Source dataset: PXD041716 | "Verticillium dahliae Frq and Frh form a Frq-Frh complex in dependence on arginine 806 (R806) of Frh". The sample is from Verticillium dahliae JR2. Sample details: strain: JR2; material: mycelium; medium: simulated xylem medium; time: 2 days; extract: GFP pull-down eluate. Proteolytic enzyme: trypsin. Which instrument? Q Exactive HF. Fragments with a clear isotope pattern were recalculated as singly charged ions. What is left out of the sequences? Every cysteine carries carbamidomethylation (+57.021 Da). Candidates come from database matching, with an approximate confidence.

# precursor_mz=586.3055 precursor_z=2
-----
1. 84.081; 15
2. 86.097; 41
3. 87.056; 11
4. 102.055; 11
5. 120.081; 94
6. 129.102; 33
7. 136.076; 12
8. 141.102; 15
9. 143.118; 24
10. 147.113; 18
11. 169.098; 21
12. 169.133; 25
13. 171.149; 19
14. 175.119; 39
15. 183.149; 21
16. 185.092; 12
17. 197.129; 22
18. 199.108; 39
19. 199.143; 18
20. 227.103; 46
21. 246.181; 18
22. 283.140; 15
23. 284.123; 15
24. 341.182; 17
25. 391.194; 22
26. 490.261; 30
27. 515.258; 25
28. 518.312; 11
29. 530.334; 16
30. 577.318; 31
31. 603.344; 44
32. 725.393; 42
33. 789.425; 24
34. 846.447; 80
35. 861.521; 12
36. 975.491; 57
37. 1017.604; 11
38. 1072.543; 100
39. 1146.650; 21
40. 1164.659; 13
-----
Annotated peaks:
175.119 y1 +R
391.194 y3 +SE
490.261 y4 +V
603.344 y5 +L
789.425 y6 +W
846.447 y7 +G
975.491 y8 +E
1072.543 y9 +P
197.129 b2 +VP
169.133 a2
199.108 internal PE-28
227.103 internal PE
284.123 internal PEG
86.097 Imm-L/I
102.055 Imm-E
Possible identities:
1. VPEGWLVSER (confidence 90%)
Modifications: none | Molecular formula: C53H82N14O16 | Calculated mass: 1170.6033 Da | Error: -5.9 ppm | Intensity explained: 52% | Bonds covered: 8 of 9 | Cleavage: one end was not made by the enzyme